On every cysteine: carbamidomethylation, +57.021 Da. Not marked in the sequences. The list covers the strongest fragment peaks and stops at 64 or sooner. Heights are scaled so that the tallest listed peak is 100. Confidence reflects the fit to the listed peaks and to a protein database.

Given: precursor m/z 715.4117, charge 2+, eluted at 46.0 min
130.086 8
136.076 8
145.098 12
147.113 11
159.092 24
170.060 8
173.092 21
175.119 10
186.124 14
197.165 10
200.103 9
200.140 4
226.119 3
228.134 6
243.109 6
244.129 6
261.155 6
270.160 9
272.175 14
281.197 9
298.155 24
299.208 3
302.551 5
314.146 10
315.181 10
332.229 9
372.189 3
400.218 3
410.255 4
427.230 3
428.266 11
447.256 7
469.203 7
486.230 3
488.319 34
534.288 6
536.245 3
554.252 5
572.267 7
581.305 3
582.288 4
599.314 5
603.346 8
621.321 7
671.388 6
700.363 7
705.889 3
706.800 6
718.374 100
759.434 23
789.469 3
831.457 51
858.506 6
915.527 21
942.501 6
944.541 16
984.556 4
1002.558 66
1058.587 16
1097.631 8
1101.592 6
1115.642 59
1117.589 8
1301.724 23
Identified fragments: 1002.558: y11 | 1115.642: y12 | 488.319: y5 | 298.155: b2-17 | 159.092: immonium W | 1301.724: y13 | 759.434: y8 | 915.527: y10 | 186.124: internal GK | 428.266: b3 | 147.113: y1 | 315.181: b2 | 332.229: y3 | 1097.631: y12-18 | 603.346: y6 | 130.086: y1-17 | 942.501: b9 | 671.388: b6 | 244.129: internal SGV | 858.506: y9 | 410.255: b3-18 | 984.556: y11-18 | 226.119: internal SGV-18
Candidates, best first:
- KWISGVGVDGVGKK | very high, 99%
PTMs: none
Mass error: -0.0 ppm
Backbone bonds with an ion: 10 of 13
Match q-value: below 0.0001
Source protein: Ribulose bisphosphate carboxylase/oxygenase activase, chloroplastic (KK1_045173, A0A151QUI2)
Protein positions: 342-355
Species: Cajanus cajan
Order taken from the database: G7-V8, G10-V11, G12-K13

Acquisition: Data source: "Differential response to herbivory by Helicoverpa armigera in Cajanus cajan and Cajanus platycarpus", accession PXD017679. The sample comes from Cajanus cajan. The sample: material: leaf. Digested with trypsin. Which instrument? Q Exactive HF.